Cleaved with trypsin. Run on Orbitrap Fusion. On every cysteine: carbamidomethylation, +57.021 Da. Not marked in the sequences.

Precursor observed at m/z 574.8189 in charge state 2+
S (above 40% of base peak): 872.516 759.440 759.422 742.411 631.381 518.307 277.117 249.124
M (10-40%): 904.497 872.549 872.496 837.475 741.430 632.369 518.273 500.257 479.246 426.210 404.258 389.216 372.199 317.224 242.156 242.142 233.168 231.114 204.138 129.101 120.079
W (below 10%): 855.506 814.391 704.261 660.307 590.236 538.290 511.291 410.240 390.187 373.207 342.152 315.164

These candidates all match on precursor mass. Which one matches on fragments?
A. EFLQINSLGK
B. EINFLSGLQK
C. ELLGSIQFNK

Choose A, EFLQINSLGK. Looking at matched b and y ions, we get 7 for A, 0 for B and 0 for C.

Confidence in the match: 99%
Explained peaks: imm(F) at 120.079 | y1-H2O at 129.101 | y2 at 204.138 | a2 at 249.124 | b2 at 277.117 | y3 at 317.224 | b3-H2O at 372.199 | y4 at 404.258 | b4-H2O at 500.257 | b4 at 518.273 | y6 at 631.381 | y7-H2O at 741.430 | y7-NH3 at 742.411 | y7 at 759.440 | y8-NH3 at 855.506 | y8 at 872.516